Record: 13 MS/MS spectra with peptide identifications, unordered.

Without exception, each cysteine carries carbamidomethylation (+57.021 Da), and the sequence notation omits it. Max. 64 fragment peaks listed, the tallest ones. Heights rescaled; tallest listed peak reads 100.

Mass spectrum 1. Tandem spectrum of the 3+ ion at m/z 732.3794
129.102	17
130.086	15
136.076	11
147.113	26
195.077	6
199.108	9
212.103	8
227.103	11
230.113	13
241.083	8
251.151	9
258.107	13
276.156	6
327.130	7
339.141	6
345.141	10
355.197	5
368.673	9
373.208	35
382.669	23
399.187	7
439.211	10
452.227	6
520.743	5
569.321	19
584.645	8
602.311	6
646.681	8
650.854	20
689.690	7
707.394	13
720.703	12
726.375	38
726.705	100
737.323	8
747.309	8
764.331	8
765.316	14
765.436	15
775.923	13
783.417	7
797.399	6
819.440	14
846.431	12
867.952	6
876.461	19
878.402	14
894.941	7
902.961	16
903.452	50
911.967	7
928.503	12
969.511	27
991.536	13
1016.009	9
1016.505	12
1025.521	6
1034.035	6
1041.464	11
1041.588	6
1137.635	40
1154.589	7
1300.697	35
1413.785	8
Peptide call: QESVNSHIYPAIRNVNPEK
Probability correct: 99%
Calculated mass: 2194.1131 Da | Explained intensity: 85% | Bonds covered: 12 of 18 | Neutral mass: 2194.116 Da | Stretches of unproven order: P10-N16
Assignments: 147.113 y1, 276.156 y2, 373.208 y3, 1137.635 y10, 569.321 y10(2+), 1300.697 y11, 650.854 y11(2+), 1413.785 y12, 707.394 y12(2+), 775.923 y13(2+), 819.440 y14(2+), 876.461 y15(2+), 969.511 y17(2+), 646.681 y17(3+), 1034.035 y18(2+), 689.690 y18(3+), 258.107 b2, 345.141 b3, 911.967 b16(2+), 129.102 y1-18, 130.086 y1-17, 355.197 y3-18, 867.952 y15-17(2+), 1025.521 y18-17(2+), 241.083 b2-17, 327.130 b3-18, 764.331 b7-18, 765.316 b7-17, 382.669 b7-18(2+), 878.402 b8-17, 439.211 b8-18(2+), 1041.464 b9-17, 520.743 b9-18(2+), 846.431 b15-17(2+), 902.961 b16-18(2+), 903.452 b16-17(2+), 1016.009 b18-18(2+), 1016.505 b18-17(2+), 230.113 a2, 726.375 precursor-18(3+), 726.705 precursor-17(3+), 199.108 int(PE-28), 212.103 int(NP), 227.103 int(PE), 251.151 int(HI), 339.141 int(NSH), 452.227 int(NSHI), 136.076 imm Y

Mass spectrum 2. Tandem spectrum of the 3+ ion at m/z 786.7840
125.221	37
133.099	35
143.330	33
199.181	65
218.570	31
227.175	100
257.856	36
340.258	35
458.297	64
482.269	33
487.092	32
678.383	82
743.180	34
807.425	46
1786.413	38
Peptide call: LLLLGRTLVDEQTVEGYPTIK
Probability correct: 90%
Calculated mass: 2357.3206 Da | Explained intensity: 56% | Bonds covered: 5 of 20 | Neutral mass: 2357.330 Da | Stretches of unproven order: L4-V14, G16-Y17, P18-K21
Assignments: 458.297 y4, 678.383 y6, 807.425 y7, 227.175 b2, 340.258 b3, 199.181 a2

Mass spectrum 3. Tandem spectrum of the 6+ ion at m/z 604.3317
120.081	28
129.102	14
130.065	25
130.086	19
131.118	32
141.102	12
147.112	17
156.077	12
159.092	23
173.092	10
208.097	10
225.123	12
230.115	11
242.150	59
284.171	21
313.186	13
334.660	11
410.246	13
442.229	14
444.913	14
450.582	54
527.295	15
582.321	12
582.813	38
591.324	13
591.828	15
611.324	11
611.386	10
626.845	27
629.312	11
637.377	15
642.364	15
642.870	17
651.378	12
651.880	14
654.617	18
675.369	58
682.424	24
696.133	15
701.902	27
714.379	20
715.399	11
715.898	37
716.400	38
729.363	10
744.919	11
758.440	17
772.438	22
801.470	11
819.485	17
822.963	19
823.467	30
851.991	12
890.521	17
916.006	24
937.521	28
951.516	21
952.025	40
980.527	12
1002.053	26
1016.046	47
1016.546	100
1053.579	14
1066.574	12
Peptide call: LQAEWTLFVARSGLVRFPAEPAQYAHALTLHK
Probability correct: 90%
Calculated mass: 3619.9416 Da | Explained intensity: 51% | Bonds covered: 13 of 31 | Neutral mass: 3619.947 Da | Stretches of unproven order: L1-Q2, W5-E20, L28-L30
Assignments: 147.112 y1, 284.171 y2, 611.386 y5, 682.424 y6, 819.485 y7, 410.246 y7(2+), 890.521 y8, 1053.579 y9, 527.295 y9(2+), 591.324 y10(2+), 626.845 y11(2+), 675.369 y12(2+), 450.582 y12(3+), 242.150 b2, 313.186 b3, 442.229 b4, 129.102 y1-18, 130.086 y1-17, 801.470 y7-18, 582.321 y10-18(2+), 582.813 y10-17(2+), 1016.046 y18-18(2+), 1016.546 y18-17(2+), 225.123 b2-17, 120.081 imm F, 159.092 imm W, 591.828 y10(2+) 13C

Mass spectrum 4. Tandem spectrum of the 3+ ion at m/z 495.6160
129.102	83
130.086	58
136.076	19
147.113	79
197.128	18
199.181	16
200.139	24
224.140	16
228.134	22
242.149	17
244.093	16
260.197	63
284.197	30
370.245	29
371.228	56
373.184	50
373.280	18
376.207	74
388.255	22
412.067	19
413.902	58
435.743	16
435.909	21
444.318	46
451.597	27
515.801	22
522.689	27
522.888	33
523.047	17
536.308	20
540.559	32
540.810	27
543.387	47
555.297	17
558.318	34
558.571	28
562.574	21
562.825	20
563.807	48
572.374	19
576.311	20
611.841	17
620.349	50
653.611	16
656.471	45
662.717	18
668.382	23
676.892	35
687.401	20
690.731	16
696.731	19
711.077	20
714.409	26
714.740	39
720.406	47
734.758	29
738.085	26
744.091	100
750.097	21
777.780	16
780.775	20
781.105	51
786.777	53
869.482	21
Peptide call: LNNQETELVALLK
Probability correct: 99%
Calculated mass: 1483.8246 Da | Explained intensity: 28% | Bonds covered: 7 of 12 | Neutral mass: 1483.826 Da | Stretches of unproven order: L1-N2, N3-E7
Assignments: 147.113 y1, 260.197 y2, 373.280 y3, 444.318 y4, 543.387 y5, 656.471 y6, 228.134 b2, 129.102 y1-18, 130.086 y1-17, 620.349 y11-18(2+), 200.139 a2, 284.197 int(LVA)

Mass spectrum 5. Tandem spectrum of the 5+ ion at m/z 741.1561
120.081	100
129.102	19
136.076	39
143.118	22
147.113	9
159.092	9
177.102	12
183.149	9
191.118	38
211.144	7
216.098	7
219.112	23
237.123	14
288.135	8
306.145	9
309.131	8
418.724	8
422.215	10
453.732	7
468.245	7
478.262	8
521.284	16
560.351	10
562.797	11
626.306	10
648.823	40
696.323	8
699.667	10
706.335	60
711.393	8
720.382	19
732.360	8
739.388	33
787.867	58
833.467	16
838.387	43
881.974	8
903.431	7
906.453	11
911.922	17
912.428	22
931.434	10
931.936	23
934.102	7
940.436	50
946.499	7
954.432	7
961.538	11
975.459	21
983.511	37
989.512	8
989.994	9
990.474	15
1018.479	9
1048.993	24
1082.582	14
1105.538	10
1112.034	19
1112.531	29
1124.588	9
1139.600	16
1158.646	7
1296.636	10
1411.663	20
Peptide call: GIPIEASFSPDSQYIFSGSTDGRVHVWNADTGYK
Probability correct: 90%
Calculated mass: 3700.7434 Da | Explained intensity: 31% | Bonds covered: 10 of 33 | Neutral mass: 3700.744 Da | Stretches of unproven order: G1-S9, P10-Y14, S19-V26, W27-D30, G32-Y33
Assignments: 147.113 y1, 468.245 y4, 954.432 y8, 903.431 y16(2+), 931.936 y17(2+), 975.459 y18(2+), 1048.993 y19(2+), 699.667 y19(3+), 1105.538 y20(2+), 934.102 y25(3+), 1112.531 b31(3+), 129.102 y1-18, 143.118 a2, 288.135 int(ASF-18), 306.145 int(ASF), 120.081 imm F, 136.076 imm Y, 159.092 imm W

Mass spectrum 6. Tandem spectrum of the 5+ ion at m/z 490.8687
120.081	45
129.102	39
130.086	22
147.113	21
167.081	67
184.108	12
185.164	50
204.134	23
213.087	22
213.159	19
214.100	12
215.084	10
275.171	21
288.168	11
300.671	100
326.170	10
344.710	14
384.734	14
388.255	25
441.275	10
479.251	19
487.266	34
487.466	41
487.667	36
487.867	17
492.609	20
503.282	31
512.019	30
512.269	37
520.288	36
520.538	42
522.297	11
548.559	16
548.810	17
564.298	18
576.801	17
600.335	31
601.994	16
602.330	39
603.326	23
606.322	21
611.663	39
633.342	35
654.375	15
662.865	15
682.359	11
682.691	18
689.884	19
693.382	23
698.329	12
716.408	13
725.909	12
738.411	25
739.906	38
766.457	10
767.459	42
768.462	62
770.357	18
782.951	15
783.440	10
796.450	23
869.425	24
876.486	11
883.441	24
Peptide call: QMLGERLFPLIQRMHPDLAGK
Probability correct: 99%
Calculated mass: 2449.3086 Da | Explained intensity: 42% | Bonds covered: 11 of 20 | Neutral mass: 2449.307 Da | Stretches of unproven order: Q1-L3, G4-F8, Q12-H15
Assignments: 147.113 y1, 204.134 y2, 275.171 y3, 388.255 y4, 503.282 y5, 600.335 y6, 300.671 y6(2+), 576.801 y10(2+), 633.342 y11(2+), 689.884 y12(2+), 738.411 y13(2+), 492.609 y13(3+), 693.382 y18(3+), 129.102 y1-18, 130.086 y1-17, 698.329 b6-17, 479.251 b8-18(2+), 783.440 b13-17(2+), 487.266 precursor-18(5+), 487.466 precursor-17(5+), 326.170 int(PDL), 120.081 imm F, 487.667 precursor-17(5+) 13C, 487.867 precursor-17(5+) 13C2

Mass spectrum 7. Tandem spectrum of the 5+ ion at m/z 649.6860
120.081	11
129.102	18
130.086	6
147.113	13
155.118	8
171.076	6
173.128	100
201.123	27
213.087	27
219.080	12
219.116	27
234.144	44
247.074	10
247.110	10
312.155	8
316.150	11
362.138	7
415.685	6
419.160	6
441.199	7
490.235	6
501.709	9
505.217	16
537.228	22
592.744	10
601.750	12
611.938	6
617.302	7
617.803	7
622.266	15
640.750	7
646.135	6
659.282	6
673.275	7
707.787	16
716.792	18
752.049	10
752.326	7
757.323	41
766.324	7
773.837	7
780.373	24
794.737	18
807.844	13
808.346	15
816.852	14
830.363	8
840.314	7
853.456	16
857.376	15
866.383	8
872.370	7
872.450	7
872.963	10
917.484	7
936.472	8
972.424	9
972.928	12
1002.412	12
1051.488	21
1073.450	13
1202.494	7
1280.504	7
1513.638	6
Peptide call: TVDMFSPEREHSESVPDVEAGDAHSDADSK
Probability correct: 90%
Calculated mass: 3243.3898 Da | Explained intensity: 64% | Bonds covered: 12 of 29 | Neutral mass: 3243.394 Da | Stretches of unproven order: T1-V2, M4-S14, P16-D17, G21-D22, A23-H24, S25-D28
Assignments: 147.113 y1, 234.144 y2, 622.266 y6, 830.363 y8, 415.685 y8(2+), 1002.412 y10, 501.709 y10(2+), 1073.450 y11, 537.228 y11(2+), 1202.494 y12, 601.750 y12(2+), 1513.638 y15, 757.323 y15(2+), 505.217 y15(3+), 201.123 b2, 316.150 b3, 816.852 b14(2+), 866.383 b15(2+), 972.424 b17(2+), 129.102 y1-18, 130.086 y1-17, 592.744 y12-18(2+), 807.844 b14-18(2+), 857.376 b15-18(2+), 173.128 a2, 213.087 int(PD), 219.080 int(DM-28), 247.074 int(DM), 312.155 int(VPD), 441.199 int(PDVE), 120.081 imm F, 808.346 b14-18(2+) 13C, 972.928 b17(2+) 13C

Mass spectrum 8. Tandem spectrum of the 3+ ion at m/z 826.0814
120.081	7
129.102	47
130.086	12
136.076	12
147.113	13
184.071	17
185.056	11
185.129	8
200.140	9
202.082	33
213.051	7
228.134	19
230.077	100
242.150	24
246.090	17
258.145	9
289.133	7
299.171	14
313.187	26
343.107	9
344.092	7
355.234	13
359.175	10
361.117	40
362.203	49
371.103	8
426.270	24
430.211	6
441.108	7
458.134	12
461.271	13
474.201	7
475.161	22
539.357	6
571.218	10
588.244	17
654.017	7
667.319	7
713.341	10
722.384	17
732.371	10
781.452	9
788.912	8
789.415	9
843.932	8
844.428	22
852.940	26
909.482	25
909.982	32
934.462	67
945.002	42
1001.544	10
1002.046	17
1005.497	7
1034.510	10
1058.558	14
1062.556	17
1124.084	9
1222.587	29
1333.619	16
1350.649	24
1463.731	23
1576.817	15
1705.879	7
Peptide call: NDMNLAIQLLQCKPDNFVSQK
Probability correct: 99%
Calculated mass: 2475.2250 Da | Explained intensity: 90% | Bonds covered: 16 of 20 | Neutral mass: 2475.222 Da | Stretches of unproven order: N1-D2, P14-D15, N16-F17, S19-Q20
Assignments: 147.113 y1, 362.203 y3, 461.271 y4, 722.384 y6, 934.462 y8, 1062.556 y9, 1222.587 y10, 1350.649 y11, 1463.731 y12, 732.371 y12(2+), 1576.817 y13, 788.912 y13(2+), 852.940 y14(2+), 909.482 y15(2+), 945.002 y16(2+), 1001.544 y17(2+), 1058.558 y18(2+), 1124.084 y19(2+), 230.077 b2, 361.117 b3, 475.161 b4, 588.244 b5, 129.102 y1-18, 130.086 y1-17, 258.145 y2-17, 1333.619 y11-17, 667.319 y11-17(2+), 843.932 y14-18(2+), 844.428 y14-17(2+), 213.051 b2-17, 343.107 b3-18, 344.092 b3-17, 458.134 b4-17, 571.218 b5-17, 202.082 a2, 185.129 int(LA), 200.140 int(NL-28), 228.134 int(NL), 242.150 int(IQ), 246.090 int(MN), 289.133 int(CK), 299.171 int(NLA), 313.187 int(AIQ), 355.234 int(IQL), 359.175 int(MNL), 426.270 int(LAIQ), 430.211 int(MNLA), 474.201 int(DMNL), 120.081 imm F, 789.415 y13(2+) 13C, 909.982 y15(2+) 13C, 1002.046 y17(2+) 13C

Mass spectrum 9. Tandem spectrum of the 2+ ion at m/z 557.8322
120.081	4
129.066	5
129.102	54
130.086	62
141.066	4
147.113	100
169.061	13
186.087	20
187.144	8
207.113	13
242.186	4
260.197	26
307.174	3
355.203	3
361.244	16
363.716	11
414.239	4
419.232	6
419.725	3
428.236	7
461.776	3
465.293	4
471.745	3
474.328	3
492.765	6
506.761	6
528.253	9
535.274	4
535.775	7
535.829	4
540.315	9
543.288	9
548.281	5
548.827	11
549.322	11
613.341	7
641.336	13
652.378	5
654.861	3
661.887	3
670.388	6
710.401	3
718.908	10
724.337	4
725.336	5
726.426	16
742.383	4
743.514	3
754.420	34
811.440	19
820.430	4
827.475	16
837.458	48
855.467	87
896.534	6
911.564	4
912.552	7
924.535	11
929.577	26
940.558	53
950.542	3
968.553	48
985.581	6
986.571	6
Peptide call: GQGERIITIK
Probability correct: 99%
Calculated mass: 1113.6506 Da | Explained intensity: 78% | Bonds covered: 7 of 9 | Neutral mass: 1113.650 Da | Stretches of unproven order: G1-Q2, G3-E4
Assignments: 147.113 y1, 260.197 y2, 361.244 y3, 474.328 y4, 743.514 y6, 929.577 y8, 465.293 y8(2+), 186.087 b2, 528.253 b5, 641.336 b6, 754.420 b7, 855.467 b8, 428.236 b8(2+), 968.553 b9, 129.102 y1-18, 130.086 y1-17, 242.186 y2-18, 911.564 y8-18, 912.552 y8-17, 169.061 b2-17, 837.458 b8-18, 419.232 b8-18(2+), 419.725 b8-17(2+), 950.542 b9-18, 613.341 a6, 726.426 a7, 827.475 a8, 940.558 a9, 548.827 precursor-18(2+), 549.322 precursor-17(2+)

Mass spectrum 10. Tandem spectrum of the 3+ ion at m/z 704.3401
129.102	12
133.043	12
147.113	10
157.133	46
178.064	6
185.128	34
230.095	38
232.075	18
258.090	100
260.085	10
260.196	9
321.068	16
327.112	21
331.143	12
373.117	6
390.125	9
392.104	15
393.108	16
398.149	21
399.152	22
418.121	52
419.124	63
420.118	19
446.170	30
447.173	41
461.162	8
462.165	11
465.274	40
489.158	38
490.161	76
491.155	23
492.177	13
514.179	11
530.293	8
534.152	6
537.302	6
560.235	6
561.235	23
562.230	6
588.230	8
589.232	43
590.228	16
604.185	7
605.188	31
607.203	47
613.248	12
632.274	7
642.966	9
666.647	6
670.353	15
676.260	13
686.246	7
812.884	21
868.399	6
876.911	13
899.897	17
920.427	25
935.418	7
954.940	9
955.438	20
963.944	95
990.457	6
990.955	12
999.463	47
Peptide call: LASSQSESERASIRDEMSK
Probability correct: 90%
Calculated mass: 2109.9961 Da | Explained intensity: 26% | Bonds covered: 6 of 18 | Neutral mass: 2109.998 Da | Stretches of unproven order: S6-S18
Assignments: 147.113 y1, 812.884 y14(2+), 876.911 y15(2+), 920.427 y16(2+), 963.944 y17(2+), 642.966 y17(3+), 999.463 y18(2+), 666.647 y18(3+), 185.128 b2, 129.102 y1-18, 868.399 y15-17(2+), 954.940 y17-18(2+), 955.438 y17-17(2+), 990.457 y18-18(2+), 990.955 y18-17(2+), 157.133 a2

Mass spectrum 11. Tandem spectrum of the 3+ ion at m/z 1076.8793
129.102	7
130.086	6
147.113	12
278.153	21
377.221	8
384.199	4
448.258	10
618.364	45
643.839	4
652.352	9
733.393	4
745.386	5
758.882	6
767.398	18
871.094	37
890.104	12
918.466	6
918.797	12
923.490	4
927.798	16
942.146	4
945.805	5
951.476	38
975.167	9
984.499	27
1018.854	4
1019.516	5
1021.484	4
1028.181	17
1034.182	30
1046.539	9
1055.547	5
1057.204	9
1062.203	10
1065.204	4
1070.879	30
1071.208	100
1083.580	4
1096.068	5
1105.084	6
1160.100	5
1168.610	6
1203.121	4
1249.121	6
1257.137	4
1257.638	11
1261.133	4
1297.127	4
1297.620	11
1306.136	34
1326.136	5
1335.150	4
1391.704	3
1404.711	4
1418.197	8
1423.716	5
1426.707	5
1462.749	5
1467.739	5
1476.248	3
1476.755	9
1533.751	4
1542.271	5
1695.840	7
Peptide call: (+42.01)-ANRGGPARRVPETEPTITYVQCDGLAVMK
Probability correct: 90%
Calculated mass: 3227.6180 Da | Explained intensity: 55% | Bonds covered: 11 of 28 | Neutral mass: 3227.616 Da | Stretches of unproven order: A1-R3, G4-E12, T13-E14, P15-V20, G24-L25
Assignments: 147.113 y1, 278.153 y2, 377.221 y3, 448.258 y4, 618.364 y6, 733.393 y7, 1021.484 y9, 1695.840 y15, 384.199 b3, 652.352 b12(2+), 767.398 b14(2+), 1168.610 b21(2+), 1306.136 b23(2+), 1426.707 b26(2+), 1476.248 b27(2+), 129.102 y1-18, 130.086 y1-17, 643.839 b12-17(2+), 758.882 b14-17(2+), 1046.539 b19-17(2+), 1096.068 b20-17(2+), 1160.100 b21-17(2+), 1297.127 b23-18(2+), 1297.620 b23-17(2+), 1326.136 b24-17(2+), 1418.197 b26-17(2+), 1467.739 b27-17(2+), 1070.879 precursor-18(3+), 1071.208 precursor-17(3+), 1476.755 b27(2+) 13C

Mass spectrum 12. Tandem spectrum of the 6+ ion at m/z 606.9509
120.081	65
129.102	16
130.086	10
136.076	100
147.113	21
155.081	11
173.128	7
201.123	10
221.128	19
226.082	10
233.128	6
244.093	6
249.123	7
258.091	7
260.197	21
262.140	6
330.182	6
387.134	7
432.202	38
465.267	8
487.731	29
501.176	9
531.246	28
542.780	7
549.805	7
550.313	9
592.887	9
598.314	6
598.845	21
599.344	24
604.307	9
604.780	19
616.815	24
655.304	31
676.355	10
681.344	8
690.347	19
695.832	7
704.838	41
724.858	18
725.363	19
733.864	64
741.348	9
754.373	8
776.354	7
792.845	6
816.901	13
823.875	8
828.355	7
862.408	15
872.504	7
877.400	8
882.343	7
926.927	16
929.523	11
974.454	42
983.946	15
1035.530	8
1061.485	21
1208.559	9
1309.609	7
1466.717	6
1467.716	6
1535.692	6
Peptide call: FFHPEARFISFSPCENYVVTFSPTGDRGEDK
Probability correct: 99%
Calculated mass: 3635.6780 Da | Explained intensity: 78% | Bonds covered: 18 of 30 | Neutral mass: 3635.662 Da | Stretches of unproven order: F1-H3, P4-S10, P13-C14, G25-D26, R27-E29
Assignments: 147.113 y1, 262.140 y2, 604.307 y5, 776.354 y7, 877.400 y8, 974.454 y9, 487.731 y9(2+), 1061.485 y10, 531.246 y10(2+), 1208.559 y11, 604.780 y11(2+), 1309.609 y12, 655.304 y12(2+), 704.838 y13(2+), 754.373 y14(2+), 432.202 b3, 616.815 b10(2+), 690.347 b11(2+), 1466.717 b12, 733.864 b12(2+), 862.408 b14(2+), 926.927 b15(2+), 983.946 b16(2+), 129.102 y1-18, 130.086 y1-17, 695.832 y13-18(2+), 681.344 b11-18(2+), 724.858 b12-18(2+), 173.128 int(IS-28), 201.123 int(IS), 221.128 int(TF-28), 226.082 int(EN-18), 244.093 int(EN), 249.123 int(TF), 258.091 int(PC), 387.134 int(PCE), 501.176 int(PCEN), 120.081 imm F, 136.076 imm Y, 725.363 b12-18(2+) 13C, 1467.716 b12 13C

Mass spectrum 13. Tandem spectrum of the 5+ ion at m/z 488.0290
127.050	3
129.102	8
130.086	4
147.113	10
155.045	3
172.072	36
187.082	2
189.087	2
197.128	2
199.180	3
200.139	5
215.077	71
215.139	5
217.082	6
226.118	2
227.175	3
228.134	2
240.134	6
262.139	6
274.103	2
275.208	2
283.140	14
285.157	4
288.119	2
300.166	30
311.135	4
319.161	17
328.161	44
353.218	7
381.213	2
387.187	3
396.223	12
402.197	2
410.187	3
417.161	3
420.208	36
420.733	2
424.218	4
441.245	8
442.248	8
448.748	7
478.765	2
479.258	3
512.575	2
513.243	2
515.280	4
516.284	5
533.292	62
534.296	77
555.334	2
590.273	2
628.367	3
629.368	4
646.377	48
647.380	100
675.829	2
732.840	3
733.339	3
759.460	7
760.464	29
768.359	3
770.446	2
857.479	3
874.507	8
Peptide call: SEAELEEIADGLHEQEHEDKK
Probability correct: 90%
Calculated mass: 2435.1088 Da | Explained intensity: 6% | Bonds covered: 8 of 20 | Neutral mass: 2435.109 Da | Stretches of unproven order: S1-E2, L5-I8, D10-L12, H13-D19
Assignments: 147.113 y1, 275.208 y2, 590.273 y9(2+), 732.840 y12(2+), 768.359 y13(2+), 512.575 y13(3+), 217.082 b2, 288.119 b3, 417.161 b4, 129.102 y1-18, 130.086 y1-17, 189.087 a2, 733.339 y12(2+) 13C

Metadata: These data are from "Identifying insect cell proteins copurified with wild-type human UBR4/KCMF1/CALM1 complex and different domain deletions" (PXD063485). Taxonomy: Trichoplusia ni. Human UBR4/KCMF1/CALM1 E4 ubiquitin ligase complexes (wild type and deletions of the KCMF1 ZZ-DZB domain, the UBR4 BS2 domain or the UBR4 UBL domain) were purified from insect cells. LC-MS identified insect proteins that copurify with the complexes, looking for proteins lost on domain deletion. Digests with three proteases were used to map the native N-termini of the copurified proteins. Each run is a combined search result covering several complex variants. Complexes overexpressed in High Five cells, purified by HisTrap and size-exclusion chromatography; in-solution urea denaturation, DTT/IAA, digestion with trypsin, LysC or AspN (semi-specific N-terminal search); Orbitrap Exploris 480. Recorded for this sample: strain: High Five cells; material: purified recombinant human UBR4/KCMF1/CALM1 complex with copurified insect proteins; extract: HisTrap affinity and size-exclusion purification. The proteins were cleaved with trypsin. Instrument used: Orbitrap Exploris 480. Fragmentation used: HCD.